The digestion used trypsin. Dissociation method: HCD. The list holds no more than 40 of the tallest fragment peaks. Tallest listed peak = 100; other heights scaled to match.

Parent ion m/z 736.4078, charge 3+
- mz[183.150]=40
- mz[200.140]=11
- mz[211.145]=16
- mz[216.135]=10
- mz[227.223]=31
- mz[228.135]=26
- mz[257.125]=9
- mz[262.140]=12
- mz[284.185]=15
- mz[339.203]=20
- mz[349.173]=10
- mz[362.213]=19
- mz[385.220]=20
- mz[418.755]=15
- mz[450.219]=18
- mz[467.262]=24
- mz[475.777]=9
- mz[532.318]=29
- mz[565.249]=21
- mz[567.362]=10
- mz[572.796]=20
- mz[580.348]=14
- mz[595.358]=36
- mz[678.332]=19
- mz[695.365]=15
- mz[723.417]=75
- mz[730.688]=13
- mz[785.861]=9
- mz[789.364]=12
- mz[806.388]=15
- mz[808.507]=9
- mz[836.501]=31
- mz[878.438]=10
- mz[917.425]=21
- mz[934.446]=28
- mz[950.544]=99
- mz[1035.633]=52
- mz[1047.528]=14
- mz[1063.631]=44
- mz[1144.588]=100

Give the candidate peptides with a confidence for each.
LRDPLQLNLPIQQIDTSKD 99%

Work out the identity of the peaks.
PL-CO internal (183.150), LN-CO internal (200.140), PL internal (211.145), SK internal (216.135), LN internal (228.135), QQ internal (257.125), y2 (262.140), PLQ internal (339.203), y3 (349.173), b6^2+ (362.213), b3 (385.220), b7^2+ (418.755), y4 (450.219), b8-NH3^2+ (467.262), b8^2+ (475.777), b9^2+ (532.318), y5 (565.249), a5 (567.362), y10^2+ (572.796), PIQQI internal (580.348), b5 (595.358), y6 (678.332), b6 (723.417), y7-NH3 (789.364), y7 (806.388), a7 (808.507), b7 (836.501), y8-NH3 (917.425), y8 (934.446), b8 (950.544), a9 (1035.633), y9 (1047.528), b9 (1063.631), y10 (1144.588)

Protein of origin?
Calcium uniporter protein, mitochondrial (mcu, Q08BI9), residues 358 to 376.

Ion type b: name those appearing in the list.
b3, b5, b6, b7, b8 and b9.

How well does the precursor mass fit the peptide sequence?
That is an error of +2.6 ppm, since the calculated m/z is 736.4059.